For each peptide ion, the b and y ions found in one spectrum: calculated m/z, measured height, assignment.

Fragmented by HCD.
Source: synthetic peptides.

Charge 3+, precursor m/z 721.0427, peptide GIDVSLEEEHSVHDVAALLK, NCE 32
m/z = 147.1128; rel = 169; assignment = y1
m/z = 171.1128; rel = 403; assignment = b2
m/z = 187.1441; rel = 19; assignment = y3++
m/z = 260.1969; rel = 213; assignment = y2
m/z = 286.1397; rel = 999; assignment = b3
m/z = 373.2809; rel = 123; assignment = y3
m/z = 385.2082; rel = 64; assignment = b4
m/z = 433.7584; rel = 53; assignment = y8++
m/z = 444.3181; rel = 92; assignment = y4
m/z = 472.2402; rel = 62; assignment = b5
m/z = 515.3552; rel = 99; assignment = y5
m/z = 526.8086; rel = 24; assignment = y10++
m/z = 585.3243; rel = 15; assignment = b6
m/z = 595.3380; rel = 109; assignment = y11++
m/z = 614.4236; rel = 104; assignment = y6
m/z = 716.8388; rel = 58; assignment = b13++
m/z = 724.3806; rel = 112; assignment = y13++
m/z = 729.4505; rel = 71; assignment = y7
m/z = 774.3522; rel = 136; assignment = b14++
m/z = 788.9019; rel = 242; assignment = y14++
m/z = 823.8865; rel = 18; assignment = b15++
m/z = 845.4440; rel = 205; assignment = y15++
m/z = 859.4050; rel = 34; assignment = b16++
m/z = 866.5094; rel = 103; assignment = y8
m/z = 888.9600; rel = 698; assignment = y16++
m/z = 894.9236; rel = 32; assignment = b17++
m/z = 938.4942; rel = 148; assignment = y17++
m/z = 965.5778; rel = 56; assignment = y9
m/z = 996.0076; rel = 355; assignment = y18++
m/z = 1189.6688; rel = 78; assignment = y11
m/z = 1447.7540; rel = 13; assignment = y13
m/z = 1576.7965; rel = 13; assignment = y14

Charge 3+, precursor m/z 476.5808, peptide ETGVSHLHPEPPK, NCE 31
m/z = 147.1128; rel = 309; assignment = y1
m/z = 171.1128; rel = 73; assignment = y3++
m/z = 231.0975; rel = 56; assignment = b2
m/z = 244.1656; rel = 231; assignment = y2
m/z = 284.1605; rel = 425; assignment = y5++
m/z = 288.1190; rel = 61; assignment = b3
m/z = 341.2183; rel = 999; assignment = y3
m/z = 352.6899; rel = 47; assignment = y6++
m/z = 409.2320; rel = 70; assignment = y7++
m/z = 521.2775; rel = 738; assignment = y9++
m/z = 567.3137; rel = 296; assignment = y5
m/z = 570.8116; rel = 89; assignment = y10++
m/z = 599.3224; rel = 381; assignment = y11++
m/z = 649.8462; rel = 143; assignment = y12++
m/z = 704.3726; rel = 120; assignment = y6
m/z = 817.4567; rel = 64; assignment = y7

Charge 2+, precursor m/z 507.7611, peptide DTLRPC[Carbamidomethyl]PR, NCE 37
m/z = 175.1190; rel = 147; assignment = y1
m/z = 217.0819; rel = 141; assignment = b2
m/z = 265.1312; rel = 58; assignment = y4++
m/z = 272.1717; rel = 96; assignment = y2
m/z = 330.1660; rel = 8; assignment = b3
m/z = 343.1818; rel = 30; assignment = y5++
m/z = 372.1789; rel = 17; assignment = b6++
m/z = 399.7238; rel = 52; assignment = y6++
m/z = 432.2024; rel = 36; assignment = y3
m/z = 450.2476; rel = 855; assignment = y7++
m/z = 486.2671; rel = 159; assignment = b4
m/z = 529.2551; rel = 999; assignment = y4
m/z = 583.3198; rel = 9; assignment = b5
m/z = 743.3505; rel = 168; assignment = b6
m/z = 798.4403; rel = 5; assignment = y6
m/z = 840.4033; rel = 52; assignment = b7

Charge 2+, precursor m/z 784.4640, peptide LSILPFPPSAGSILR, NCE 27
m/z = 175.1190; rel = 6; assignment = y1
m/z = 201.1234; rel = 38; assignment = b2
m/z = 314.2074; rel = 305; assignment = b3
m/z = 427.2915; rel = 107; assignment = b4
m/z = 449.2613; rel = 462; assignment = y9++
m/z = 522.7955; rel = 16; assignment = y10++
m/z = 524.3442; rel = 12; assignment = b5
m/z = 545.3406; rel = 7; assignment = y5
m/z = 571.3218; rel = 231; assignment = y11++
m/z = 616.3777; rel = 8; assignment = y6
m/z = 627.8639; rel = 149; assignment = y12++
m/z = 671.4127; rel = 38; assignment = b6
m/z = 703.4097; rel = 4; assignment = y7
m/z = 727.9219; rel = 3; assignment = y14++
m/z = 800.4625; rel = 46; assignment = y8
m/z = 897.5153; rel = 330; assignment = y9
m/z = 1023.5873; rel = 3; assignment = b10
m/z = 1044.5836; rel = 62; assignment = y10
m/z = 1141.6365; rel = 999; assignment = y11
m/z = 1254.7205; rel = 32; assignment = y12
m/z = 1367.8046; rel = 4; assignment = y13

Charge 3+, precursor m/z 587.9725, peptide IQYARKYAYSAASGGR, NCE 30
m/z = 175.1190; rel = 65; assignment = y1
m/z = 224.1192; rel = 4; assignment = y5++
m/z = 232.1404; rel = 4; assignment = y2
m/z = 242.1499; rel = 280; assignment = b2
m/z = 289.1619; rel = 45; assignment = y3
m/z = 303.1537; rel = 4; assignment = y7++
m/z = 376.1939; rel = 187; assignment = y4
m/z = 380.7269; rel = 5; assignment = b6++
m/z = 384.6854; rel = 15; assignment = y8++
m/z = 405.2133; rel = 21; assignment = b3
m/z = 447.2310; rel = 280; assignment = y5
m/z = 462.2585; rel = 58; assignment = b7++
m/z = 476.2504; rel = 10; assignment = b4
m/z = 497.7771; rel = 66; assignment = b8++
m/z = 518.2681; rel = 270; assignment = y6
m/z = 579.3087; rel = 41; assignment = b9++
m/z = 605.3002; rel = 461; assignment = y7
m/z = 622.8248; rel = 27; assignment = b10++
m/z = 632.3515; rel = 9; assignment = b5
m/z = 643.8336; rel = 29; assignment = y12++
m/z = 658.3433; rel = 30; assignment = b11++
m/z = 679.3522; rel = 132; assignment = y13++
m/z = 693.8619; rel = 11; assignment = b12++
m/z = 737.3779; rel = 9; assignment = b13++
m/z = 760.8839; rel = 999; assignment = y14++
m/z = 768.3635; rel = 171; assignment = y8
m/z = 824.9131; rel = 377; assignment = y15++
m/z = 839.4006; rel = 80; assignment = y9
m/z = 923.5098; rel = 18; assignment = b7
m/z = 994.5469; rel = 26; assignment = b8
m/z = 1002.4639; rel = 21; assignment = y10
m/z = 1130.5588; rel = 14; assignment = y11
m/z = 1157.6102; rel = 14; assignment = b9

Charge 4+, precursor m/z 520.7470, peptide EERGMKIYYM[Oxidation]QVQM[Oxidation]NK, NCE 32
m/z = 147.1128; rel = 139; assignment = y1
m/z = 261.1557; rel = 249; assignment = y2
m/z = 268.6285; rel = 22; assignment = y4++
m/z = 318.1627; rel = 60; assignment = y5++
m/z = 366.1789; rel = 15; assignment = b6++
m/z = 382.1920; rel = 43; assignment = y6++
m/z = 390.8586; rel = 37; assignment = b9+++
m/z = 408.1911; rel = 360; assignment = y3
m/z = 415.1936; rel = 63; assignment = b3
m/z = 422.7209; rel = 119; assignment = b7++
m/z = 439.8704; rel = 111; assignment = b10+++
m/z = 455.7097; rel = 14; assignment = y7++
m/z = 482.5566; rel = 13; assignment = b11+++
m/z = 504.2526; rel = 232; assignment = b8++
m/z = 536.2497; rel = 999; assignment = y4
m/z = 585.7842; rel = 530; assignment = b9++
m/z = 603.2555; rel = 245; assignment = b5
m/z = 635.3181; rel = 448; assignment = y5
m/z = 645.2917; rel = 140; assignment = b15+++
m/z = 659.3019; rel = 315; assignment = b10++
m/z = 723.3312; rel = 286; assignment = b11++
m/z = 731.3505; rel = 223; assignment = b6
m/z = 763.3767; rel = 130; assignment = y6
m/z = 772.8654; rel = 28; assignment = b12++
m/z = 804.8828; rel = 17; assignment = y12++
m/z = 844.4346; rel = 108; assignment = b7
m/z = 1007.4979; rel = 69; assignment = b8
m/z = 1170.5612; rel = 27; assignment = b9

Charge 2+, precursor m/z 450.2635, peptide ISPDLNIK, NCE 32
m/z = 147.1128; rel = 72; assignment = y1
m/z = 201.1234; rel = 261; assignment = b2
m/z = 260.1969; rel = 46; assignment = y2
m/z = 350.2054; rel = 999; assignment = y6++
m/z = 374.2398; rel = 102; assignment = y3
m/z = 393.7214; rel = 64; assignment = y7++
m/z = 413.2031; rel = 19; assignment = b4
m/z = 487.3239; rel = 276; assignment = y4
m/z = 602.3508; rel = 404; assignment = y5
m/z = 640.3301; rel = 35; assignment = b6
m/z = 699.4036; rel = 733; assignment = y6
m/z = 786.4356; rel = 222; assignment = y7

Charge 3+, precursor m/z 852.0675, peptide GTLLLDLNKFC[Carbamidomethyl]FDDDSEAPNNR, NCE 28
m/z = 175.1190; rel = 279; assignment = y1
m/z = 272.1605; rel = 369; assignment = b3
m/z = 385.2445; rel = 376; assignment = b4
m/z = 498.3286; rel = 124; assignment = b5
m/z = 500.2576; rel = 999; assignment = y4
m/z = 571.2947; rel = 497; assignment = y5
m/z = 700.3373; rel = 269; assignment = y6
m/z = 787.3693; rel = 336; assignment = y7
m/z = 902.3962; rel = 182; assignment = y8
m/z = 971.4234; rel = 217; assignment = y16++
m/z = 1017.4232; rel = 137; assignment = y9
m/z = 1028.9369; rel = 549; assignment = y17++
m/z = 1085.4789; rel = 556; assignment = y18++
m/z = 1132.4502; rel = 195; assignment = y10
m/z = 1142.0210; rel = 190; assignment = y19++
m/z = 1275.6765; rel = 263; assignment = b11
m/z = 1279.5186; rel = 165; assignment = y11

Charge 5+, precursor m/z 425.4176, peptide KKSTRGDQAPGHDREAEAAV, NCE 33
m/z = 118.0863; rel = 480; assignment = y1
m/z = 129.1022; rel = 419; assignment = b2++
m/z = 189.1234; rel = 57; assignment = y2
m/z = 387.2169; rel = 114; assignment = b7++
m/z = 451.2462; rel = 71; assignment = b8++
m/z = 460.2322; rel = 110; assignment = b13+++
m/z = 460.2402; rel = 110; assignment = y5
m/z = 486.7647; rel = 263; assignment = b9++
m/z = 535.2911; rel = 48; assignment = b10++
m/z = 555.2802; rel = 71; assignment = b15+++
m/z = 560.2679; rel = 104; assignment = y16+++
m/z = 563.8018; rel = 71; assignment = b11++
m/z = 578.9592; rel = 173; assignment = b16+++
m/z = 621.9734; rel = 999; assignment = b17+++
m/z = 632.3312; rel = 46; assignment = b12++
m/z = 645.6524; rel = 350; assignment = b18+++
m/z = 689.8447; rel = 57; assignment = b13++
m/z = 773.4265; rel = 57; assignment = b7
m/z = 839.8983; rel = 106; assignment = y16++
m/z = 867.9351; rel = 46; assignment = b16++
m/z = 932.4564; rel = 211; assignment = b17++
m/z = 933.9381; rel = 54; assignment = y18++
m/z = 972.5221; rel = 88; assignment = b9

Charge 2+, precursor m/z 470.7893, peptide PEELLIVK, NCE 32
m/z = 147.1128; rel = 911; assignment = y1
m/z = 227.1026; rel = 771; assignment = b2
m/z = 246.1812; rel = 573; assignment = y2
m/z = 356.1452; rel = 687; assignment = b3
m/z = 359.2653; rel = 369; assignment = y3
m/z = 469.2293; rel = 794; assignment = b4
m/z = 472.3493; rel = 145; assignment = y4
m/z = 582.3134; rel = 878; assignment = b5
m/z = 585.4334; rel = 225; assignment = y5
m/z = 695.3974; rel = 395; assignment = b6
m/z = 714.4760; rel = 749; assignment = y6
m/z = 843.5186; rel = 999; assignment = y7